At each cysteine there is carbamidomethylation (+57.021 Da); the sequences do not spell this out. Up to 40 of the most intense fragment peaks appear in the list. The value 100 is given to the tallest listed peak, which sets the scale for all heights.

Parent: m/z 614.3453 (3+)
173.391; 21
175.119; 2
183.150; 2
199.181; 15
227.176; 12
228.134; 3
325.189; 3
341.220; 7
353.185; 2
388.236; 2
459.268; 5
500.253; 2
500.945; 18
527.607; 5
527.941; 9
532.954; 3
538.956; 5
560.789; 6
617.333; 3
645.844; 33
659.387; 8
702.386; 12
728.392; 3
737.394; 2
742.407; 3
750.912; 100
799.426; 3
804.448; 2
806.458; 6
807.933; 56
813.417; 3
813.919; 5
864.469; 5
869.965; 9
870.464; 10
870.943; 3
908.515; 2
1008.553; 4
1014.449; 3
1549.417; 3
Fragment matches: y(1) +R at 175.12, y(9)²⁺ at 560.79, y(10)²⁺ +I at 617.33, y(11)²⁺ +G at 645.84, y(12)²⁺ +I at 702.39, y(13)²⁺ +P at 750.91, y(13)³⁺ at 500.95, y(14)²⁺ +N at 807.93, y(14)³⁺ at 538.96, y(15)²⁺ +L at 864.47, b(2) +LL at 227.18, b(3) +N at 341.22, y(14)-NH3²⁺ at 799.43, a(2) at 199.18, int LN at 228.13, int LNP at 325.19
Putative peptide: LLNPIGINCIRPFGTR
Confidence: 99%
Modified residues: only the fixed ones | Calculated monoisotopic mass: 1840.0142 Da | Precursor error: -0.0 ppm | Matched intensity: 71% | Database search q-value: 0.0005 | Source protein: Phage tail sheath protein (FEAC_28460, A0A0D8FR14) | Position in protein: 382-397 | Cleavage: one end was not made by the enzyme

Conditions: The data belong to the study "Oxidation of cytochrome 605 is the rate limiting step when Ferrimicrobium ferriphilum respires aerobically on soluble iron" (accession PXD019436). Derived from Ferrimicrobium acidiphilum DSM 19497. Conditions of this sample: run type: fraction series; strain: DSM 19497; material: cells; fraction: basic reverse phase fraction 07. The proteins were cleaved with trypsin. The peptide ions were fragmented by HCD; the mass spectrometer was Orbitrap Fusion.